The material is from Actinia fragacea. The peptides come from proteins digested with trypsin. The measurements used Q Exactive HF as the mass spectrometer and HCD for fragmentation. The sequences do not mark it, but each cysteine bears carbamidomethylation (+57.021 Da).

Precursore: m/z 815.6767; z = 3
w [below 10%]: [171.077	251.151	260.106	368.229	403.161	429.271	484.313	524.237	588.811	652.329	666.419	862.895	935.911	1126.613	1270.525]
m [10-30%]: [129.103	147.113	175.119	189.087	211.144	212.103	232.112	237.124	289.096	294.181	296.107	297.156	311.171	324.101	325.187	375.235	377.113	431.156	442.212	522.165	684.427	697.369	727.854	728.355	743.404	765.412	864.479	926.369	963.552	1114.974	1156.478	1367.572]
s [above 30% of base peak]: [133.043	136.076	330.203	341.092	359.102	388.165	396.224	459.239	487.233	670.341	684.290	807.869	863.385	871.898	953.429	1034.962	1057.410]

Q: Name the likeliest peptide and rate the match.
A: ESCYYQCDYNYRPVGDVTR
Posterior probability: 90%

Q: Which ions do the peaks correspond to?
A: 133.043 immonium C(cam), 136.076 immonium Y, 175.119 y1, 189.087 a2, 237.124 y4-NH3²⁺, 289.096 internal-QC, 296.107 internal-CY-CO, 324.101 internal-CY, 359.102 b3-H2O, 375.235 y3, 377.113 b3, 522.165 b4-H2O, 588.811 y10²⁺, 670.341 y11²⁺, 727.854 y12²⁺, 728.355 y12²⁺ iso1, 743.404 y7, 807.869 y13²⁺, 862.895 y14-H2O²⁺, 863.385 y14-NH3²⁺, 871.898 y14²⁺, 953.429 y15²⁺, 1034.962 y16²⁺, 1114.974 y17²⁺